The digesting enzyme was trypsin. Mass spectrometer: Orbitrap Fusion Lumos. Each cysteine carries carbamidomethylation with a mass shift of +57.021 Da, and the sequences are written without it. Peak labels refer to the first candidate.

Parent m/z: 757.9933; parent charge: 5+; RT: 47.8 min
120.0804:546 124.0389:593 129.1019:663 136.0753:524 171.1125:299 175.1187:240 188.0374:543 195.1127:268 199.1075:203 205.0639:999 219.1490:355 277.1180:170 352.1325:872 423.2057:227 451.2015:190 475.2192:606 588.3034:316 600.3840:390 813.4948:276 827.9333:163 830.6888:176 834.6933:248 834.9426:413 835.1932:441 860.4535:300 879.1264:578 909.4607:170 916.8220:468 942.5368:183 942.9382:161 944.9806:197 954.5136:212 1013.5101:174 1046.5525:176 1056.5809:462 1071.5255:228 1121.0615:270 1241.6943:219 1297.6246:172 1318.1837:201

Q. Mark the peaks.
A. 175.12 (y1 +R), 600.38 (y5), 813.49 (y7 +NV), 942.54 (y8 +E), 1056.58 (y9 +N), 1241.69 (y11 +GK), 827.93 (y14++ +SYY), 909.46 (y15++ +Y), 944.98 (y16++ +A), 1013.51 (y17++ +H), 1318.18 (y23++), 879.13 (y23+++), 916.82 (y24+++ +I), 954.51 (y25+++ +I), 1046.55 (y27+++ +FE), 205.06 (b2 +GM(ox)), 352.13 (b3 +F), 451.20 (b4 +V), 423.21 (a4), 171.11 (internal-IG), 199.11 (internal-PT), 277.12 (internal-FE), 475.22 (internal-PTFE), 588.30 (internal-PTFEI), 120.08 (imm F), 136.08 (imm Y)

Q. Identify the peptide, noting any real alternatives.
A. {"GM(ox)FVPTFEIIGPIKVDHAYSYYGKNENVAQLLR": 0.99}

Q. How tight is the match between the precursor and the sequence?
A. theoretical_mz=757.9930; error=+0.4 ppm.

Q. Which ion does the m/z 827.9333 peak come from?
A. m/z 827.9333 is identified as y14++, representing the last 14 residues (SYYGKNENVAQLLR), charge 2+.